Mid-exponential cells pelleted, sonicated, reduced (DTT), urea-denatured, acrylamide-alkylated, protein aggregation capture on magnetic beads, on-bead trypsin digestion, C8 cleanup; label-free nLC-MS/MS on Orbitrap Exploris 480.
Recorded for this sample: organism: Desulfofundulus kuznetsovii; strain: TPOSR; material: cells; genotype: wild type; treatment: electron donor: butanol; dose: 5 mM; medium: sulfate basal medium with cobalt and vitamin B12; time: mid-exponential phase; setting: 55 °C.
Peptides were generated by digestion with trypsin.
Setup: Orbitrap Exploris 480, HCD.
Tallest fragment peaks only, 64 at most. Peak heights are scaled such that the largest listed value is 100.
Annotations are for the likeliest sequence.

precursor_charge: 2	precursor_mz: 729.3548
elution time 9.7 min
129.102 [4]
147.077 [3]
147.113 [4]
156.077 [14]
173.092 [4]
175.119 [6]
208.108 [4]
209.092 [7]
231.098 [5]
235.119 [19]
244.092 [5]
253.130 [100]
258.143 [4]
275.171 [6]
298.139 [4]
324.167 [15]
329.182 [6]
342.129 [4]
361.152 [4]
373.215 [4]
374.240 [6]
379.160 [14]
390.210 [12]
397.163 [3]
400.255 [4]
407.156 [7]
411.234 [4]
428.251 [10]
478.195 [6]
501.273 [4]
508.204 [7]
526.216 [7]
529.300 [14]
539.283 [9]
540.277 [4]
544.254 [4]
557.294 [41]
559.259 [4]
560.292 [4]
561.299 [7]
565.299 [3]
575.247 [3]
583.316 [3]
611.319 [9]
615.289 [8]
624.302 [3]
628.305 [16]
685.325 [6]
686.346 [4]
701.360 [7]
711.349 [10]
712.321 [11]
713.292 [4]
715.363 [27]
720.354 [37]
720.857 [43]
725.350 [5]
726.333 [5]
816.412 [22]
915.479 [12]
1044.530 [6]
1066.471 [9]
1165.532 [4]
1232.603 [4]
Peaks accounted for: 720.857 -> p-H2O++ 13C; 720.354 -> p-H2O++; 715.363 -> y6+; 816.412 -> y7+; 915.479 -> y8+; 1066.471 -> b10-H2O+; 526.216 -> b5-NH3+; 209.092 -> b2-NH3+; 275.171 -> y2+; 1044.530 -> y9+; 374.240 -> y3+; 725.350 -> b7-H2O+; 726.333 -> b7-NH3+; 208.108 -> b2-H2O+; 258.143 -> y2-NH3+; 147.113 -> y1+; 1165.532 -> b11-H2O+; 129.102 -> y1-H2O+; 1232.603 -> y11+; 342.129 -> internal PED; 624.302 -> b6-H2O+
Candidate sequences:
1. QPSTEVTPEDVQK - 90%
Mods: none | Formula: C61H100N16O25 | Theoretical neutral mass: 1456.7046 Da | Mass error: -6.5 ppm | Explained intensity: 34% | Neutral mass: 1456.695 Da